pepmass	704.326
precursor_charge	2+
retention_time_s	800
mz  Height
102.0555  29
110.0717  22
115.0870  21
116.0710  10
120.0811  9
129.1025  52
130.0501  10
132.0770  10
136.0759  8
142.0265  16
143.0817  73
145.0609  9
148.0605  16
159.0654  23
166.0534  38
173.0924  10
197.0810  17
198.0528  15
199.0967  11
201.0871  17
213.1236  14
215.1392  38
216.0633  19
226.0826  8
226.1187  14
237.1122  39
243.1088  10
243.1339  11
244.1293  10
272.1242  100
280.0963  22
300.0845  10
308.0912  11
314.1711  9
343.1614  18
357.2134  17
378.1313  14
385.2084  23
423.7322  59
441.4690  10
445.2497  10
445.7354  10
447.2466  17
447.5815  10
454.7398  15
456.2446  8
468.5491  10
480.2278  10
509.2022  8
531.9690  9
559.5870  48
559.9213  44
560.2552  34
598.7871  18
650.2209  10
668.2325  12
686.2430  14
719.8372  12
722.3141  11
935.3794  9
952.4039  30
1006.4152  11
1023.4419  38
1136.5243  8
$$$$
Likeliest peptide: AAEIATEKEANNM[Oxidation]
Reliability: 0.99
Chemical formula: C56H94N16O24S; Calculated mass: 1406.6348 Da; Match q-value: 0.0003; Organism: Mus musculus; Observed mass: 1406.637 Da
What each peak is: 272.1242 is b3 | 143.0817 is b2 | 1023.4419 is y9 | 166.0534 is y1 | 560.2552 is y10-NH3^2+ | 952.4039 is y8 | 102.0555 is imm E | 385.2084 is b4 | 280.0963 is y2 | 115.0870 is a2 | 357.2134 is a4 | 1006.4152 is y9-NH3 | 722.3141 is y6 | 244.1293 is a3 | 935.3794 is y8-NH3 | 314.1711 is int. AEI | 1136.5243 is y10 | 456.2446 is b5

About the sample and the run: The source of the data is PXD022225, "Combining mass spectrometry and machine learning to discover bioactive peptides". organism=Mus musculus. The sample: material: brain; strain: C57BL/KS; genotype: Lepr db/+; health: lean control; time: age 15 weeks. The peptides were analyzed without enzymatic digestion. Fragmentation type: HCD.